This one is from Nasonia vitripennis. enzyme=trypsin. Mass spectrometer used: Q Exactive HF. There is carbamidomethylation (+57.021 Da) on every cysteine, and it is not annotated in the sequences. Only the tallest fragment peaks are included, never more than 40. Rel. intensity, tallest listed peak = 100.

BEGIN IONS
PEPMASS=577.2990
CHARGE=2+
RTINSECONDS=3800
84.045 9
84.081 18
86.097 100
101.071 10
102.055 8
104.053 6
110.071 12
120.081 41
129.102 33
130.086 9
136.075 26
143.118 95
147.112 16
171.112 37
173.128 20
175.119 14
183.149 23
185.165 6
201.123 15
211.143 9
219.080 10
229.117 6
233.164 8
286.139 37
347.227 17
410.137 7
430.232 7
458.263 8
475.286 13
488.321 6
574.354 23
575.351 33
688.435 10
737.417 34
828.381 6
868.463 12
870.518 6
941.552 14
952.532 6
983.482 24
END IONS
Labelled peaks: 147.112 (y1) | 347.227 (y3) | 475.286 (y4) | 574.354 (y5) | 737.417 (y6) | 868.463 (y7) | 983.482 (y8) | 171.112 (b2) | 286.139 (b3) | 129.102 (y1-H2O) | 130.086 (y1-NH3) | 458.263 (y4-NH3) | 143.118 (a2) | 173.128 (int SL-CO) | 201.123 (int SL) | 229.117 (int LD) | 410.137 (int DMY) | 84.045 (Q-NH3 immonium) | 84.081 (K-NH3 immonium) | 86.097 (L/I immonium) | 101.071 (Q immonium) | 104.053 (M immonium) | 136.075 (Y immonium)
Putative peptide: GLDMYVQSLK (0.99)
Formula: C51H84N12O16S
Precursor error: -1.3 ppm
Matched intensity: 73%
Backbone bonds with an ion: 7 of 9
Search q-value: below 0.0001